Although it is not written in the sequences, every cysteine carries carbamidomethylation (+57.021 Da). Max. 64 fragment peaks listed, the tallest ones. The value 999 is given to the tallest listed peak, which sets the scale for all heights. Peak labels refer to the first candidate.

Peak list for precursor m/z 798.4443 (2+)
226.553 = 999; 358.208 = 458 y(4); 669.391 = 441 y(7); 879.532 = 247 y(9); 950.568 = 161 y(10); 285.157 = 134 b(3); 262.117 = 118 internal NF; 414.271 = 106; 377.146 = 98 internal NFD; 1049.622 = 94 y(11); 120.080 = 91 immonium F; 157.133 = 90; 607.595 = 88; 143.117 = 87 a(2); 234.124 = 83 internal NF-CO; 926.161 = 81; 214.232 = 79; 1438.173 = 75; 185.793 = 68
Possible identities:
  GINFDVAPIPTLPGGK | 0.90
Elemental formula: C74H118N18O21; Theoretical neutral mass: 1594.8719 Da; Precursor mass error: +1.3 ppm; Backbone bonds with an ion: 6 of 15; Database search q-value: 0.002; From protein: Carbohydrate ABC transporter substrate-binding protein, CUT1 family (SAMN02745226_01831, A0A1M7TCI3); Protein positions: 259-274; Protein's organism: Fervidobacterium gondwanense; Precursor neutral mass: 1594.874 Da

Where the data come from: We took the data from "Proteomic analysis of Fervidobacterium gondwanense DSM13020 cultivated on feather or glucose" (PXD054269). The sample comes from Fervidobacterium gondwanense DSM 13020. Experimental condition: strain: DSM 13020; genome: CP126501. Protease used: trypsin. The instrument in this experiment was Orbitrap Exploris 480.